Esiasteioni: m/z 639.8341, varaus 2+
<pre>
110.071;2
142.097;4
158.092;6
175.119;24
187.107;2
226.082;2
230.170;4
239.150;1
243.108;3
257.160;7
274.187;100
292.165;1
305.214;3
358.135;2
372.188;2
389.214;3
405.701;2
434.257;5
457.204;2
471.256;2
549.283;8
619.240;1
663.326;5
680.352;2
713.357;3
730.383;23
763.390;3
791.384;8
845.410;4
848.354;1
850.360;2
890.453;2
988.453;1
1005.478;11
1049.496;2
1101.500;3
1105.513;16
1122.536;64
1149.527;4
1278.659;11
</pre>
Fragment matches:
* 175.119 = y1
* 274.187 = y2
* 389.214 = y3
* 730.383 = y6
* 845.410 = y7
* 434.257 = b1
* 549.283 = b2
* 663.326 = b3
* 791.384 = b4
* 890.453 = b5
* 1005.478 = b6
* 158.092 = y1-NH3
* 257.160 = y2-NH3
* 372.188 = y3-NH3
* 471.256 = y4-NH3
* 713.357 = y6-NH3
* 988.453 = b6-NH3
* 763.390 = a4
* 1278.659 = prec
* 243.108 = int. NQ
* 358.135 = int. DNQ
* 457.204 = int. DNQV
* 305.214 = tag ion
Best candidate: [+304.2071]-EDNQVDVR
Estimated probability: 0.99
Mods: a TMTpro tag on the N-terminus | Formula: C46[13C]7H88N14[15N]2O20 | Error: +0.0 ppm | Bonds covered: 7 of 7 | Taxon: Mus musculus | Precursor neutral mass: 1277.654 Da

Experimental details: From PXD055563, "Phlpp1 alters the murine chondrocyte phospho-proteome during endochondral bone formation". Species of origin: Mus musculus. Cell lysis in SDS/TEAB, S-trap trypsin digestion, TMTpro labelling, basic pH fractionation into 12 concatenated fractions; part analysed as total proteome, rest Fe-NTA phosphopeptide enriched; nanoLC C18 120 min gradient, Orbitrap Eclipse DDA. Sample conditions: material: chondrocytes; extract: total protein (unenriched); fraction: 04. Protease: trypsin.